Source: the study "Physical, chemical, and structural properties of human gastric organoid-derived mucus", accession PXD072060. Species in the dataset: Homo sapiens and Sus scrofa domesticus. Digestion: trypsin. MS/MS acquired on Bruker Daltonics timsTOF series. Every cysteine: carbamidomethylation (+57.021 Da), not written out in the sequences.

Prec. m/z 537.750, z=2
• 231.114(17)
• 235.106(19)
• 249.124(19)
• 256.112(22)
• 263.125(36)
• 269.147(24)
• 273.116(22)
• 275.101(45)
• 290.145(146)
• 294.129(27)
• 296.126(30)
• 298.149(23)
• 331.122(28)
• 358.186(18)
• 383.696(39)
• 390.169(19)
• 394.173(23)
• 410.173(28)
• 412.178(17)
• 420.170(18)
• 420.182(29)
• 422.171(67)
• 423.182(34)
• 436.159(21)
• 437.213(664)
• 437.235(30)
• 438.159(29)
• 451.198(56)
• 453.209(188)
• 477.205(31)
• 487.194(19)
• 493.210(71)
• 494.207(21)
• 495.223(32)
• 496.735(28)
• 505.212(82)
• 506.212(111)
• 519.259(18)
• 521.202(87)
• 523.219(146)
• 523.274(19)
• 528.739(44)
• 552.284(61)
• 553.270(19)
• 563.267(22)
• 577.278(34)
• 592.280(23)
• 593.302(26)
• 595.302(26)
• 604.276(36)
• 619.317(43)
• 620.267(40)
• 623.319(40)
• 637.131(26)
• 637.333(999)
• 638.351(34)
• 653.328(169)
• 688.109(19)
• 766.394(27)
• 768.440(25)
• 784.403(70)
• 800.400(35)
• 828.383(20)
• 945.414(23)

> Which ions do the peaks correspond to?
ion	m/z
y2-NH3	273.12
b2	275.10
y2	290.15
a3	410.17
y3-NH3	420.18
y3	437.21
b3	438.16
y4-NH3	519.26
b4-H2O	521.20
precursor-H2O 2+	528.74
y5-H2O	619.32
b5-H2O	620.27
y5	637.33
y6	800.40

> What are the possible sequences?
[-17.0265]-QYYTVFDR
Probability correct: 90%

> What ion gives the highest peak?
The peak at m/z 637.333 is the ion y5, which here means the last 5 residues (TVFDR), charge 1+.

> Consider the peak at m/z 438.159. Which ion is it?
The signal at m/z 438.159 corresponds to b3, namely the first 3 residues (QYY), charge 1+.

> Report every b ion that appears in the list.
b2 and b3.

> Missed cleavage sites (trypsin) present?
None were missed.